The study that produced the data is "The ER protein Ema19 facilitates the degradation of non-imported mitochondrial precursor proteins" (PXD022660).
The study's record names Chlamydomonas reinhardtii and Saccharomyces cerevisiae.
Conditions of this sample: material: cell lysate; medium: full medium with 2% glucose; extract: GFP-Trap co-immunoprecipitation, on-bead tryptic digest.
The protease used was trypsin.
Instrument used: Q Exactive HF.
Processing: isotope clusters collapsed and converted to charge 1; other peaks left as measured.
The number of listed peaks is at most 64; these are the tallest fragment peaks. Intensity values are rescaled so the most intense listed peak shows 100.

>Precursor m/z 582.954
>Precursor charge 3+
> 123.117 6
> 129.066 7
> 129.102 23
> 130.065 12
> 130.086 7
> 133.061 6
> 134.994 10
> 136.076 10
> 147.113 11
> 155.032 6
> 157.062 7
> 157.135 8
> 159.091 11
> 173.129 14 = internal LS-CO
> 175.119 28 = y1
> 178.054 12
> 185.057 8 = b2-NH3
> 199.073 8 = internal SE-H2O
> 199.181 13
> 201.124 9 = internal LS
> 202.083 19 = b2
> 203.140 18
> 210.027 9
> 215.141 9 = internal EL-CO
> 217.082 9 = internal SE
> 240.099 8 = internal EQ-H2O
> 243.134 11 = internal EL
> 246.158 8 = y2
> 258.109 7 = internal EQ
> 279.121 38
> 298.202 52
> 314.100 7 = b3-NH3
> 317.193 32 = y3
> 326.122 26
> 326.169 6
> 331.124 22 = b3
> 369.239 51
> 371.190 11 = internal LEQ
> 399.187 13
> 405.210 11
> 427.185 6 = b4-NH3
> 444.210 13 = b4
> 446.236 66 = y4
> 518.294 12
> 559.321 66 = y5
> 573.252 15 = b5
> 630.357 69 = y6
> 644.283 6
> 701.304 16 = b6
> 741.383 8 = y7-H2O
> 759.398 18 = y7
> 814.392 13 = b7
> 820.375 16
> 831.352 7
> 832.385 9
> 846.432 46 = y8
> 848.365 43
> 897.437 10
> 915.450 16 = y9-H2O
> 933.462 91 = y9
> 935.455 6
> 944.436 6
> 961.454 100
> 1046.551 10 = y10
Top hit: SNELEQLSSEALEAAR
Est. probability: 99%
Formula: C71H119N21O30
Calculated monoisotopic mass: 1745.8432 Da
Explained intensity: 53%
Cleavage: one end was not made by the enzyme
Residues the ladder does not order: S1-N2